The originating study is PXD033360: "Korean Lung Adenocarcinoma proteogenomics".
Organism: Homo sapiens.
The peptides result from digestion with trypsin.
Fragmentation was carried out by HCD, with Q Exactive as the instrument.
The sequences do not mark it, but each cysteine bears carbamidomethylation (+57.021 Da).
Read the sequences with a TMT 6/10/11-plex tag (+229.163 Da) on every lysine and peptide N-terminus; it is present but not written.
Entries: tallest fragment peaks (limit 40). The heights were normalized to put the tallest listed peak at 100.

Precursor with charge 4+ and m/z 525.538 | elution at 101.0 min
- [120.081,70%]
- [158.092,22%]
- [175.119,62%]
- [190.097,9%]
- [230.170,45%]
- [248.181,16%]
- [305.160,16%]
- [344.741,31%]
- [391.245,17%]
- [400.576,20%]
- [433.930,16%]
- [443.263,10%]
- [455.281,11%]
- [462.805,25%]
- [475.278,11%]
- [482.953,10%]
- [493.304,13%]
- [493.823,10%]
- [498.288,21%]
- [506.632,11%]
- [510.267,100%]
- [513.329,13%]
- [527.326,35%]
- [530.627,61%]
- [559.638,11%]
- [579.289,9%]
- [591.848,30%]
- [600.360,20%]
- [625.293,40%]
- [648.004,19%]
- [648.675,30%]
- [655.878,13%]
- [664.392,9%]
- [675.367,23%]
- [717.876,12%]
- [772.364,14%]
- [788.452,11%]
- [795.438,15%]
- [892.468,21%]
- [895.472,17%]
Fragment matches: 175.119 [y1 +R], 510.267 [y4 +STF], 625.293 [y5 +N(deam)], 772.364 [y6 +F], 344.741 [b2++ +TK], 600.360 [b6++], 400.576 [b6+++], 664.392 [b7++ +Q], 443.263 [b7+++], 795.438 [b9++ +FN(deam)], 530.627 [b9+++], 559.638 [b10+++ +S], 158.092 [y1-NH3], 305.160 [y2-NH3], 462.805 [b4-NH3++], 527.326 [b5-NH3++], 591.848 [b6-NH3++], 655.878 [b7-NH3++], 120.081 [immonium F], 230.170 [tag ion]
Best hit: TKPREEQFN(deam)STFR
Conf.: almost certain
Not ruled out: n/a
PTMs: deamidation on N9; Chemical formula: C87[13C]8H149N23[15N]2O28; Cleavages seen: 7 of 12; Protein: Immunoglobulin heavy constant gamma 2 (IGHG2, P01859); Measured neutral mass: 2098.123 Da